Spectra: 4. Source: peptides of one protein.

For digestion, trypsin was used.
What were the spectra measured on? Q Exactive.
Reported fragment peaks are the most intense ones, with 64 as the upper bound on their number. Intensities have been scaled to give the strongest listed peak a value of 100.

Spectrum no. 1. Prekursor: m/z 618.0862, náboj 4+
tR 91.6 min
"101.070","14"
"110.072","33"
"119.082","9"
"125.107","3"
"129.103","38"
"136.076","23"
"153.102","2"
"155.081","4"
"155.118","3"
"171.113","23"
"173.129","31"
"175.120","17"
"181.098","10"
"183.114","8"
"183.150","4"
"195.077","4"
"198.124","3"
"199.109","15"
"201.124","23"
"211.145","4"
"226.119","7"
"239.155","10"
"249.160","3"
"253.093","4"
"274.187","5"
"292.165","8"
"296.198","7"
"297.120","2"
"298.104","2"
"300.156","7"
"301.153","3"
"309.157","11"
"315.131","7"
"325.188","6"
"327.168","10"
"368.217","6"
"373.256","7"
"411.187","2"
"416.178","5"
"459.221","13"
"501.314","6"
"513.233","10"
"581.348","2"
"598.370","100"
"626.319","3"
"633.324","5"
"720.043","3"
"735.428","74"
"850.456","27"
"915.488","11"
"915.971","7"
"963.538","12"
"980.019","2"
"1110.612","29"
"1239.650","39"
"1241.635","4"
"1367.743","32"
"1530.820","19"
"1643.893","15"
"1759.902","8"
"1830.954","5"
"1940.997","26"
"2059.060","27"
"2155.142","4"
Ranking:
- LSIPTQADLYKEFIDHPQVVR	99%
Labelled peaks:
"101.070","14" = Imm-Q
"110.072","33" = Imm-H
"119.082","9" = ?
"125.107","3" = ?
"129.103","38" = ?
"136.076","23" = Imm-Y
"153.102","2" = ?
"155.081","4" = ?
"155.118","3" = ?
"171.113","23" = int PT-CO
"173.129","31" = a2
"175.120","17" = y1
"181.098","10" = int PT-H2O
"183.114","8" = b2-H2O
"183.150","4" = int IP-CO
"195.077","4" = ?
"198.124","3" = int PQ-CO
"199.109","15" = int PT
"201.124","23" = b2
"211.145","4" = int IP
"226.119","7" = int PQ
"239.155","10" = ?
"249.160","3" = ?
"253.093","4" = int DH
"274.187","5" = y2
"292.165","8" = int YK
"296.198","7" = b3-H2O
"297.120","2" = ?
"298.104","2" = ?
"300.156","7" = int ADL
"301.153","3" = int TQA
"309.157","11" = int PTQ-H2O
"315.131","7" = int QAD
"325.188","6" = int PQV
"327.168","10" = int PTQ
"368.217","6" = y6 2+
"373.256","7" = y3
"411.187","2" = ?
"416.178","5" = int TQAD
"459.221","13" = ?
"501.314","6" = y4
"513.233","10" = int PTQAD
"581.348","2" = y5-NH3
"598.370","100" = y5
"626.319","3" = int PTQADL
"633.324","5" = ?
"720.043","3" = ?
"735.428","74" = y6
"850.456","27" = y7
"915.488","11" = y15 2+
"915.971","7" = ?
"963.538","12" = y8
"980.019","2" = ?
"1110.612","29" = y9
"1239.650","39" = y10
"1241.635","4" = ?
"1367.743","32" = y11
"1530.820","19" = y12
"1643.893","15" = y13
"1759.902","8" = ?
"1830.954","5" = ?
"1940.997","26" = y16-NH3
"2059.060","27" = y17
"2155.142","4" = ?

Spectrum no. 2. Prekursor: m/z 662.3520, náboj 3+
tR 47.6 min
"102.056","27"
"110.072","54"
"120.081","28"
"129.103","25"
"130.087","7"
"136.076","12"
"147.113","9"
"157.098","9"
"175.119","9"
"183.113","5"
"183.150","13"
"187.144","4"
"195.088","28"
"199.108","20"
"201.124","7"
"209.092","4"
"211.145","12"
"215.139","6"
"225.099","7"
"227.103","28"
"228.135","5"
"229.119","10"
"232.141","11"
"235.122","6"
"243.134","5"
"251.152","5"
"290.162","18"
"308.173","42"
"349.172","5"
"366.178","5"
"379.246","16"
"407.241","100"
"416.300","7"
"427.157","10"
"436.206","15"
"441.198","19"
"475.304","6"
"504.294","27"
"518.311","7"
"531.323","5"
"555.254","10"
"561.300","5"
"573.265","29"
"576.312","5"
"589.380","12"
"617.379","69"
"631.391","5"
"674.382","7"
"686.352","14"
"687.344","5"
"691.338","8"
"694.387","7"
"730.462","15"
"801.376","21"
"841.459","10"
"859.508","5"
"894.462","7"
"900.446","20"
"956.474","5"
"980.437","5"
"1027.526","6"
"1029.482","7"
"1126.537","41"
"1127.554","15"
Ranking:
- HGLVPIIEPEVDIHSSDK	99%
Labelled peaks:
"102.056","27" = Imm-E
"110.072","54" = Imm-H
"120.081","28" = ?
"129.103","25" = y1-H2O
"130.087","7" = y1-NH3
"136.076","12" = ?
"147.113","9" = y1
"157.098","9" = ?
"175.119","9" = ?
"183.113","5" = ?
"183.150","13" = int PI-CO
"187.144","4" = ?
"195.088","28" = b2
"199.108","20" = int EP-CO
"201.124","7" = int EV-CO
"209.092","4" = int EP-H2O
"211.145","12" = int PI
"215.139","6" = int IE-CO
"225.099","7" = int HS
"227.103","28" = int EP
"228.135","5" = ?
"229.119","10" = int EV
"232.141","11" = ?
"235.122","6" = ?
"243.134","5" = int IE
"251.152","5" = int IH
"290.162","18" = b3-H2O
"308.173","42" = b3
"349.172","5" = y3
"366.178","5" = int DIH
"379.246","16" = a4
"407.241","100" = b4
"416.300","7" = ?
"427.157","10" = int HSSD
"436.206","15" = y4
"441.198","19" = int PEVD
"475.304","6" = ?
"504.294","27" = b5
"518.311","7" = ?
"531.323","5" = ?
"555.254","10" = y5-H2O
"561.300","5" = ?
"573.265","29" = y5
"576.312","5" = ?
"589.380","12" = a6
"617.379","69" = b6
"631.391","5" = ?
"674.382","7" = ?
"686.352","14" = y6
"687.344","5" = ?
"691.338","8" = int PEVDIH
"694.387","7" = ?
"730.462","15" = b7
"801.376","21" = y7
"841.459","10" = ?
"859.508","5" = b8
"894.462","7" = ?
"900.446","20" = y8
"956.474","5" = ?
"980.437","5" = ?
"1027.526","6" = ?
"1029.482","7" = y9
"1126.537","41" = y10
"1127.554","15" = ?
Likely co-fragmented peptide: HPDSFC[Carbamidomethyl]SGAADFYDKLR [z=3] - y1 175.12, y3 416.30, y4 531.32, y5 694.39, y6 841.46, y8 1027.53

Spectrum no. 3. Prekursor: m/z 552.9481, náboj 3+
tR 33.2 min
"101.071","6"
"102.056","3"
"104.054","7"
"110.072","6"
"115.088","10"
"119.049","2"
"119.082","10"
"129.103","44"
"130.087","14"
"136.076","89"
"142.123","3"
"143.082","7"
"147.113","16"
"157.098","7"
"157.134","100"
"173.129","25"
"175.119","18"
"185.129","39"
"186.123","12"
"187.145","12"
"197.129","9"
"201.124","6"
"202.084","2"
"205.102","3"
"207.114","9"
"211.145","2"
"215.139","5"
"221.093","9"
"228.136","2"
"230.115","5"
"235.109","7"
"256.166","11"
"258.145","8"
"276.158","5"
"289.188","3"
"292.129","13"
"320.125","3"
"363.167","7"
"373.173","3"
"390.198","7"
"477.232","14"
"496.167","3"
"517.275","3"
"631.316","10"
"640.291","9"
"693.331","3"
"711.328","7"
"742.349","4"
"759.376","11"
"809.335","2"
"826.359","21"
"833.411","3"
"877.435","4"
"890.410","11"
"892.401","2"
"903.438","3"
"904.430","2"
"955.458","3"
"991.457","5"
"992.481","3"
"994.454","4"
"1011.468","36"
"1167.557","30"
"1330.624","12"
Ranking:
- ALAAYGVGKDAYSNEK	99%
Labelled peaks:
"101.071","6" = ?
"102.056","3" = Imm-E
"104.054","7" = ?
"110.072","6" = ?
"115.088","10" = int AA-CO
"119.049","2" = ?
"119.082","10" = ?
"129.103","44" = y1-H2O
"130.087","14" = y1-NH3
"136.076","89" = Imm-Y
"142.123","3" = ?
"143.082","7" = int AA
"147.113","16" = y1
"157.098","7" = int GV
"157.134","100" = a2
"173.129","25" = ?
"175.119","18" = ?
"185.129","39" = b2
"186.123","12" = int GK
"187.145","12" = ?
"197.129","9" = ?
"201.124","6" = ?
"202.084","2" = int SN
"205.102","3" = ?
"207.114","9" = int AY-CO
"211.145","2" = ?
"215.139","5" = ?
"221.093","9" = int YG
"228.136","2" = ?
"230.115","5" = y4-H2O 2+
"235.109","7" = int AY
"256.166","11" = b3
"258.145","8" = y2-H2O
"276.158","5" = y2
"289.188","3" = ?
"292.129","13" = int AYG
"320.125","3" = ?
"363.167","7" = int AAYG
"373.173","3" = y3-NH3
"390.198","7" = y3
"477.232","14" = y4
"496.167","3" = ?
"517.275","3" = ?
"631.316","10" = ?
"640.291","9" = y5
"693.331","3" = y6-H2O
"711.328","7" = y6
"742.349","4" = ?
"759.376","11" = ?
"809.335","2" = y7-NH3
"826.359","21" = y7
"833.411","3" = ?
"877.435","4" = ?
"890.410","11" = ?
"892.401","2" = ?
"903.438","3" = ?
"904.430","2" = ?
"955.458","3" = ?
"991.457","5" = ?
"992.481","3" = ?
"994.454","4" = y9-NH3
"1011.468","36" = y9
"1167.557","30" = y11
"1330.624","12" = y12

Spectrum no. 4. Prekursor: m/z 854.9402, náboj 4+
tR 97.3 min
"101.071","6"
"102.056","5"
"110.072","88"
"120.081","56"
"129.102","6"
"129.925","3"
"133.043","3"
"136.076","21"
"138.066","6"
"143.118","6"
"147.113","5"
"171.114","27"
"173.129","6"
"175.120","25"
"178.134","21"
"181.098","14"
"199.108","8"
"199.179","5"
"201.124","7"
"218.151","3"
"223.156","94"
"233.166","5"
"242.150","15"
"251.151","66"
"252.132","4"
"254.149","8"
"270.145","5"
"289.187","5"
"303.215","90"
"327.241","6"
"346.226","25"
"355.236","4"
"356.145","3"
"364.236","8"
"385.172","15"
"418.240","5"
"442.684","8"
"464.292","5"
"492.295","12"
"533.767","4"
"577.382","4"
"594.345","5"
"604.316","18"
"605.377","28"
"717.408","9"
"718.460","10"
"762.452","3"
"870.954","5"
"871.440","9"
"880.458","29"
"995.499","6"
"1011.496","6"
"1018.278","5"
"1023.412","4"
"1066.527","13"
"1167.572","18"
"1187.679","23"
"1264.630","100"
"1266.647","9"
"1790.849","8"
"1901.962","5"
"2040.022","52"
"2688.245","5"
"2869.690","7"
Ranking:
- HILGAILFEQTMDRDIEGIPTADYLWDKR	99%
Labelled peaks:
"101.071","6" = Imm-Q
"102.056","5" = Imm-E
"110.072","88" = Imm-H
"120.081","56" = Imm-F
"129.102","6" = ?
"129.925","3" = ?
"133.043","3" = ?
"136.076","21" = Imm-Y
"138.066","6" = ?
"143.118","6" = int LG-CO
"147.113","5" = ?
"171.114","27" = int LG
"173.129","6" = ?
"175.120","25" = y1
"178.134","21" = ?
"181.098","14" = int PT-H2O
"199.108","8" = int PT
"199.179","5" = ?
"201.124","7" = ?
"218.151","3" = ?
"223.156","94" = a2
"233.166","5" = ?
"242.150","15" = int LGA
"251.151","66" = b2
"252.132","4" = int PTA-H2O
"254.149","8" = ?
"270.145","5" = int PTA
"289.187","5" = ?
"303.215","90" = y2
"327.241","6" = ?
"346.226","25" = b3-H2O
"355.236","4" = int ILGA
"356.145","3" = ?
"364.236","8" = b3
"385.172","15" = int PTAD
"418.240","5" = y3
"442.684","8" = ?
"464.292","5" = ?
"492.295","12" = b5
"533.767","4" = y8 2+
"577.382","4" = a6
"594.345","5" = ?
"604.316","18" = y4
"605.377","28" = b6
"717.408","9" = y5
"718.460","10" = b7
"762.452","3" = ?
"870.954","5" = b15 2+
"871.440","9" = ?
"880.458","29" = y6
"995.499","6" = y7
"1011.496","6" = b18-H2O 2+
"1018.278","5" = ?
"1023.412","4" = ?
"1066.527","13" = y8
"1167.572","18" = y9
"1187.679","23" = ?
"1264.630","100" = y10
"1266.647","9" = ?
"1790.849","8" = ?
"1901.962","5" = ?
"2040.022","52" = b18
"2688.245","5" = ?
"2869.690","7" = ?

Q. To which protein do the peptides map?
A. Fructose-bisphosphate aldolase class 1 (fda, A0AA87NQC8, Treponema medium).

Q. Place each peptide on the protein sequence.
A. ALAAYGVGKDAYSNEK (29-44), HILGAILFEQTMDRDIEGIPTADYLWDKR (67-95), HGLVPIIEPEVDIHSSDK (169-186), LSIPTQADLYKEFIDHPQVVR (214-234).

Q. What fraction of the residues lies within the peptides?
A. Coverage = 84/295 residues = 28%.